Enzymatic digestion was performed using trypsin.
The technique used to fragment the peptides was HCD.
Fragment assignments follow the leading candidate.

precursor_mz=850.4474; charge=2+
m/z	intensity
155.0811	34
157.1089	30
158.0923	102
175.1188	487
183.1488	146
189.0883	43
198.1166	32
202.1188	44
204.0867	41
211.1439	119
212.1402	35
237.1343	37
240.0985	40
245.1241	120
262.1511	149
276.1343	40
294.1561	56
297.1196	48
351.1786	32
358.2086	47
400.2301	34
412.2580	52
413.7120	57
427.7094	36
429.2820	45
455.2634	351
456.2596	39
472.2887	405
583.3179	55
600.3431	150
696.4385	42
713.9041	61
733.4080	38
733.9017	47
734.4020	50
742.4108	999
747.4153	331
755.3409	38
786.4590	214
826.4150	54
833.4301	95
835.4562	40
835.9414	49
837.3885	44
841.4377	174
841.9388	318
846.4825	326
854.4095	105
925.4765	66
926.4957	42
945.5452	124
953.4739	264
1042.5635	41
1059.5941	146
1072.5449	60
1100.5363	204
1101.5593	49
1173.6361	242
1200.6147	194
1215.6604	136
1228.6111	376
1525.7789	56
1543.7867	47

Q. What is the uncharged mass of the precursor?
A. Multiplying (m/z − 1.00728) by 2 gives a neutral mass of 1698.880 Da.

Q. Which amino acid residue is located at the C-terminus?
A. Arginine (R)

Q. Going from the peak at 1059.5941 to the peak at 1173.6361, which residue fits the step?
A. It works out to 114.0420, which fits asparagine (N) (residue mass 114.0429).

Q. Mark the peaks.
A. 175.1188 (y1), 262.1511 (y2), 472.2887 (y4), 600.3431 (y5), 747.4153 (y6), 846.4825 (y7), 945.5452 (y8), 1059.5941 (y9), 1173.6361 (y10), 713.9041 (y12++), 742.4108 (y13++), 755.3409 (b7), 854.4095 (b8), 427.7094 (b8++), 953.4739 (b9), 1100.5363 (b10), 1228.6111 (b11), 1525.7789 (b14), 157.1089 (y1-H2O), 158.0923 (y1-NH3), 245.1241 (y2-NH3), 358.2086 (y3-NH3), 455.2634 (y4-NH3), 583.3179 (y5-NH3), 1042.5635 (y9-NH3), 733.4080 (y13-H2O++), 733.9017 (y13-NH3++), 837.3885 (b8-NH3), 189.0883 (a2), 826.4150 (a8), 1200.6147 (a11), 841.4377 (prec-H2O++), 841.9388 (prec-NH3++), 155.0811 (int. GP), 183.1488 (int. PL-CO), 211.1439 (int. PL), 276.1343 (int. FQ), 734.4020 (y13-NH3++ isotope)

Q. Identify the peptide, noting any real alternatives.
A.
#1 SEGPRNNVVFQPLSR	0.99

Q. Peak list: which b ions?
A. b7, b8, b9, b10, b11 and b14.

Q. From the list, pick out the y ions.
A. y1, y2, y4, y5, y6, y7, y8, y9, y10, y12 and y13.

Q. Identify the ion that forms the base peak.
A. The peak at m/z 742.4108 comes from y13++, that is, the last 13 residues (GPRNNVVFQPLSR), charge 2+.

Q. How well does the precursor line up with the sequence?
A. m/z calculated: 850.4474. Resulting error: 0.0 ppm.